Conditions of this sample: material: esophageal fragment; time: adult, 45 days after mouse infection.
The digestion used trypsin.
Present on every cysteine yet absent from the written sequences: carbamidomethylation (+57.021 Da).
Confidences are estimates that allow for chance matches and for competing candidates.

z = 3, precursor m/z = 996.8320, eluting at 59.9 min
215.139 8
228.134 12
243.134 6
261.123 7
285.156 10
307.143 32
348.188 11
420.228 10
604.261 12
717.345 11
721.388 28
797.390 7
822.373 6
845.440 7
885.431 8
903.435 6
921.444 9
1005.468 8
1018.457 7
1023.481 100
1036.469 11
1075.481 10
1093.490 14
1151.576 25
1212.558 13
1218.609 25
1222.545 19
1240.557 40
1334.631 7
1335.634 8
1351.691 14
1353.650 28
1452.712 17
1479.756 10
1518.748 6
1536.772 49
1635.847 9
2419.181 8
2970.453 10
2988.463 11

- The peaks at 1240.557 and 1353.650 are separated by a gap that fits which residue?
  Delta = 113.093; match: leucine or isoleucine (L/I) (residue mass 113.084).

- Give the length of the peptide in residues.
  27 amino acid residues.

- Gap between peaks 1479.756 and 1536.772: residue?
  The interval measures 57.016 and matches glycine (G), residue mass 57.021.

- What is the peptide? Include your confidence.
  ELAQQHDVDGFLVGGASLKPEFTEICK (confidence 99%)

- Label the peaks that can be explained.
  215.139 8 a2
228.134 12 ?
243.134 6 b2
261.123 7 ?
285.156 10 int. VGGA
307.143 32 y2
348.188 11 ?
420.228 10 y3
604.261 12 int. PEFTE
717.345 11 int. PEFTEI
721.388 28 ?
797.390 7 y6
822.373 6 b7
845.440 7 ?
885.431 8 ?
903.435 6 b8-H2O
921.444 9 b8
1005.468 8 y8-H2O
1018.457 7 b9-H2O
1023.481 100 y8
1036.469 11 b9
1075.481 10 b10-H2O
1093.490 14 b10
1151.576 25 y9
1212.558 13 a11
1218.609 25 ?
1222.545 19 b11-H2O
1240.557 40 b11
1334.631 7 ?
1335.634 8 b12-H2O
1351.691 14 y11
1353.650 28 b12
1452.712 17 b13
1479.756 10 y13
1518.748 6 y14-H2O
1536.772 49 y14
1635.847 9 y15
2419.181 8 y22
2970.453 10 ?
2988.463 11 p

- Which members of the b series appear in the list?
  b2, b7, b8, b9, b10, b11, b12 and b13.

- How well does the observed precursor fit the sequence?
  Calculated m/z 996.8306 implies an error of +1.4 ppm.

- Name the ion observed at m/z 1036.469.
  m/z 1036.469 is b9: the first 9 residues (ELAQQHDVD), charge 1+.

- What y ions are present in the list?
  y2, y3, y6, y8, y9, y11, y13, y14, y15 and y22.